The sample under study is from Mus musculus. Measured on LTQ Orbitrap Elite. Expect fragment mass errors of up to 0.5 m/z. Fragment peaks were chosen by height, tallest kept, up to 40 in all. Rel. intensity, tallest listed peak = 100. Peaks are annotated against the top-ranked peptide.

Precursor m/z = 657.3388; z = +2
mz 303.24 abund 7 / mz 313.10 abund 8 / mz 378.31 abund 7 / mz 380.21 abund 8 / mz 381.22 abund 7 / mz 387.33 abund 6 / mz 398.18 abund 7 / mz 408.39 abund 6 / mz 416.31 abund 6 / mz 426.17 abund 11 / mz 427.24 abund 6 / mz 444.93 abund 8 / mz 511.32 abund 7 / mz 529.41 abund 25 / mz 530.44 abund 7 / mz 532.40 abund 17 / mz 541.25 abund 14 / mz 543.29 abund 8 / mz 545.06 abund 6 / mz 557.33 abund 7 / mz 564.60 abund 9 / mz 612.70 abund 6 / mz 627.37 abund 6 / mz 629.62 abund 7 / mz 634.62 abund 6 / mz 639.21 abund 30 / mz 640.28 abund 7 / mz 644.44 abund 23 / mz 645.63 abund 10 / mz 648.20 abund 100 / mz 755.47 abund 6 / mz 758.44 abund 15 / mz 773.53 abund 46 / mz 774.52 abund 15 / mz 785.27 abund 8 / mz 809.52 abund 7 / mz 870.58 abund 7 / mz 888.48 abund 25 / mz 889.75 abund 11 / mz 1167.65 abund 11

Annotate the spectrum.
303.24 is y2+ | 313.10 is b3+ | 378.31 is y6-H2O++ | 387.33 is y6++ | 398.18 is a4+ | 416.31 is y3+ | 426.17 is b4+ | 444.93 is y7++ | 511.32 is y4-H2O+ | 529.41 is y4+ | 530.44 is y4+ 13C | 541.25 is b5+ | 545.06 is y9++ | 627.37 is y5-NH3+ | 644.44 is y5+ | 645.63 is y5+ 13C | 648.20 is parent-H2O++ | 755.47 is y6-H2O+ | 773.53 is y6+ | 774.52 is y6+ 13C | 785.27 is b7+ | 870.58 is y7-H2O+ | 888.48 is y7+ | 1167.65 is b10+

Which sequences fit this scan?
(-17.03)-QNSLDEDLIRK (secure, 99%)

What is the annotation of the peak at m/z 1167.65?
Ion b10+ is the peak at m/z 1167.65: the first 10 residues (QNSLDEDLIR), charge 1+.

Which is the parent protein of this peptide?
Ubiquitin-like modifier-activating enzyme 1 (Uba1, Q02053), residues 375 to 385.

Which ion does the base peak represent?
m/z 648.20 is assigned as parent-H2O++, that is, the whole peptide after loss of water.

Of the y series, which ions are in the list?
y2, y3, y4, y5, y6, y7 and y9.